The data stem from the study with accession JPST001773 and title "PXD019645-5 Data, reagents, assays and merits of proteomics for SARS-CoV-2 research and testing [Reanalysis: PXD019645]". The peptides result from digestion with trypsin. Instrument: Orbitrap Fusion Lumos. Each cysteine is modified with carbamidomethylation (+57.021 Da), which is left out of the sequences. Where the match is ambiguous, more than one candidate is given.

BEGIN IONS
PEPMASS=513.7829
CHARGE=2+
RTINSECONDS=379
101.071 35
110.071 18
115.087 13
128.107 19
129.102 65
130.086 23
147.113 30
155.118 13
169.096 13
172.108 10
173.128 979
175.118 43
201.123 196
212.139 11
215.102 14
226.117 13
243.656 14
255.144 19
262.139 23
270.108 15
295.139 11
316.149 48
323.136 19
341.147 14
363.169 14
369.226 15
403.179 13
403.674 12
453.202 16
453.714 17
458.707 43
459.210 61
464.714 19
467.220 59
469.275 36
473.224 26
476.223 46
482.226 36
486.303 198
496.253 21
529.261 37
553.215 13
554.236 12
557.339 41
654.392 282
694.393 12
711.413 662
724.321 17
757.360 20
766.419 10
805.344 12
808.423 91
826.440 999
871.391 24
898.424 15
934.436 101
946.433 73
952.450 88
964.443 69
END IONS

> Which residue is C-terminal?
R, that is, arginine.

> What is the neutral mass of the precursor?
1025.551 Da. Working: subtract the proton mass 1.00728 from the m/z, then multiply by 2.

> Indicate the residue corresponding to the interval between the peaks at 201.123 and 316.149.
The residue mass of aspartate (D) is 115.027, which matches the gap of 115.026.

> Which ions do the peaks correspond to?
175.118 y1 +R; 486.303 y4 +PLT; 557.339 y5 +A; 654.392 y6 +P; 711.413 y7 +G; 826.440 y8 +D; 201.123 b2 +TV; 316.149 b3 +D; 469.275 y4-NH3; 694.393 y7-NH3; 808.423 y8-H2O; 173.128 a2; 169.096 int(PA); 215.102 int(VD); 226.117 int(GPA); 270.108 int(DGP); 341.147 int(DGPA)

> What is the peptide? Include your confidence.
1. TVDGPAPLTR [0.99]